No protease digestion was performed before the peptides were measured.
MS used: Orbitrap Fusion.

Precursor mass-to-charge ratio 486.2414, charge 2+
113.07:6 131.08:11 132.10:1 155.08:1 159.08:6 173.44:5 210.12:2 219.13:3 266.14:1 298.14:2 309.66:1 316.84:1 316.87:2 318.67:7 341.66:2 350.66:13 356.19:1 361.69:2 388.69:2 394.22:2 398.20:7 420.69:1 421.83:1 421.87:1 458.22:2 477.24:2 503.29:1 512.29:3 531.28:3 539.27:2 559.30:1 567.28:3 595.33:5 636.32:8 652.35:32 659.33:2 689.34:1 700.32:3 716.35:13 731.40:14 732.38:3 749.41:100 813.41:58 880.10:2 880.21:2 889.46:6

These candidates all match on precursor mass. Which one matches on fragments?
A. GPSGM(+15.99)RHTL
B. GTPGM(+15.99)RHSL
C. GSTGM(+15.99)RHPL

The answer is B. Matches among the b and y ions: 3 for A, 9 for B and 2 for C.

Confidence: 0.99
Fragment ions:
- a2+, 131.08
- y1+, 132.10
- b2+, 159.08
- y2+, 219.13
- y3+, 356.19
- y7-H2O++, 398.20
- b8++, 420.69
- internal PGM(+15.99)R, 458.22
- precursor-H2O++, 477.24
- y4+, 512.29
- y5-CH4SO+, 595.33
- y6-CH4SO+, 652.35
- y5+, 659.33
- y6+, 716.35
- y7-CH4SO+, 749.41
- y7+, 813.41